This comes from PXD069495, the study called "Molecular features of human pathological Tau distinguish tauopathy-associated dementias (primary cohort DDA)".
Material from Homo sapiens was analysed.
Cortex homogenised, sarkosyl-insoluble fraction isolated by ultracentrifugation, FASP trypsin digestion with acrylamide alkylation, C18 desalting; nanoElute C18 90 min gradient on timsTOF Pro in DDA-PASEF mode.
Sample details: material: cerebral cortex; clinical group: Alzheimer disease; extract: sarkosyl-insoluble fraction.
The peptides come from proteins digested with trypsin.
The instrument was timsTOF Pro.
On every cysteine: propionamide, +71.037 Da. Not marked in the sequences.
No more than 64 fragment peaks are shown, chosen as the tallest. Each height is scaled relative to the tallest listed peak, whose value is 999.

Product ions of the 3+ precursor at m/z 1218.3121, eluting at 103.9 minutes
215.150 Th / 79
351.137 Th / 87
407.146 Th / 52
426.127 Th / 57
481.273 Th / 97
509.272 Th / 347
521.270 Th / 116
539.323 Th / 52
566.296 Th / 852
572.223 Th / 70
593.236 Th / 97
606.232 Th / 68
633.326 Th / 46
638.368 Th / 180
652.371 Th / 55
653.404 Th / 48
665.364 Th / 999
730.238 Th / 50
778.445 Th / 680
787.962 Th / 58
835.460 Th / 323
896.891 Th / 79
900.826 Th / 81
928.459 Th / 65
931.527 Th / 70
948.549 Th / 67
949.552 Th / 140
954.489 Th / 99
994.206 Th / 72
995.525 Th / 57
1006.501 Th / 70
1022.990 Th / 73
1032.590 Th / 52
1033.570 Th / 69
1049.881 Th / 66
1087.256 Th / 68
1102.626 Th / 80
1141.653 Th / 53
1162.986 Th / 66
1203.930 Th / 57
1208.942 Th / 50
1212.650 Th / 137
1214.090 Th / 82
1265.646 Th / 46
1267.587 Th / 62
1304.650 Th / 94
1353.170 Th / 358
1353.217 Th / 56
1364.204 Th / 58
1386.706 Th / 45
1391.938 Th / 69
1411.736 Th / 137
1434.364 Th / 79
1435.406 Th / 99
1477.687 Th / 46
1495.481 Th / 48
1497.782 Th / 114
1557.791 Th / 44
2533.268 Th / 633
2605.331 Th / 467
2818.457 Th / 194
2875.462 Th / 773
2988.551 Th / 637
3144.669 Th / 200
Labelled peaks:
ion	m/z
b7	665.364
b6	566.296
y27	2875.462
b8	778.445
y28	2988.551
y23	2533.268
y25++	1353.170
b5	509.272
b9	835.460
y30	3144.669
y26	2818.457
y10	1212.650
b12-H2O	1102.626
b10-NH3	931.527
b10	948.549
b11-NH3	1032.590
y5	633.326
Proposed peptides:
1. [-17.0265]-QLGNLGVLGITAPVQYGGSGLGYLEHVLVMEEISR, fairly confident
Mods: cyclisation to pyroglutamate on the N-terminus
Elemental formula: C164H262N42O50S
Precursor mass error: +4.8 ppm
Matched intensity: 62%
Backbone bonds with an ion: 9 of 34
Protein match: Isovaleryl-CoA dehydrogenase, mitochondrial (IVD, P26440)
Protein positions: 86-120
Precursor neutral mass: 3651.914 Da
Order not fixed by the main ion series: Q1-L5, T11-A12, P13-E25, H26-M30, E31-R35